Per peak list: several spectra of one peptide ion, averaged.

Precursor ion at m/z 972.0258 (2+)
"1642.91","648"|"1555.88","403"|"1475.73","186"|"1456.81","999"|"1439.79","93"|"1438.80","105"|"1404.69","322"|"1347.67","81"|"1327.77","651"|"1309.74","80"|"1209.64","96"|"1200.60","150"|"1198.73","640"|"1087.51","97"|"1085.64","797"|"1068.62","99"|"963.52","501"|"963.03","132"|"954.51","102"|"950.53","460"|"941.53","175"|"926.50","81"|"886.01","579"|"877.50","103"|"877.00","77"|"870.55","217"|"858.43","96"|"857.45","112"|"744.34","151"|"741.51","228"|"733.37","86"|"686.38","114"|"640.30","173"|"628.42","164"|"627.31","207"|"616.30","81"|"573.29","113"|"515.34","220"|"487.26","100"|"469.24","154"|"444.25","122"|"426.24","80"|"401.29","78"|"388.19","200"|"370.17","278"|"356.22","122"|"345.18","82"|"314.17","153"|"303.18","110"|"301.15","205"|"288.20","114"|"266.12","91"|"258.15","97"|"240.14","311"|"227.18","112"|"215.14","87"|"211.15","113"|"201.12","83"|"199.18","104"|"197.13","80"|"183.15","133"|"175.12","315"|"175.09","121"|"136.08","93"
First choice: [Carbamyl]-EKSVEELNTELLNLLR
Confidence in the match: moderate
Alternatives: EK[Carbamyl]SVEELNTELLNLLR (very weak)
The doubt is over which residue is modified.
From protein: Large ribosomal subunit protein uL29 (rpmC, P0A7M6)
Protein positions: 8-23
Explained peaks, taking the likeliest candidate:
| m/z | ion |
|---|---|
| 175.12 | y1 |
| 199.18 | int(LL-CO) |
| 227.18 | int(LL) |
| 288.20 | y2 |
| 301.15 | b2 |
| 356.22 | int(ELL) |
| 370.17 | b3-H2O |
| 388.19 | b3 |
| 401.29 | y3 |
| 444.25 | int(KSVE) |
| 469.24 | b4-H2O |
| 487.26 | b4 |
| 515.34 | y4 |
| 616.30 | b5 |
| 628.42 | y5 |
| 741.51 | y6 |
| 858.43 | b7 |
| 870.55 | y7 |
| 877.00 | y15-H2O²⁺ |
| 877.50 | y15-NH3²⁺ |
| 886.01 | y15²⁺ |
| 963.03 | prec-H2O²⁺ |
| 963.52 | prec-NH3²⁺ |
| 1068.62 | y9-NH3 |
| 1085.64 | y9 |
| 1198.73 | y10 |
| 1327.77 | y11 |
| 1438.80 | y12-H2O |
| 1439.79 | y12-NH3 |
| 1456.81 | y12 |
| 1555.88 | y13 |
| 1642.91 | y14 |

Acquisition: Source species: Escherichia coli. Fragment ions were generated by HCD.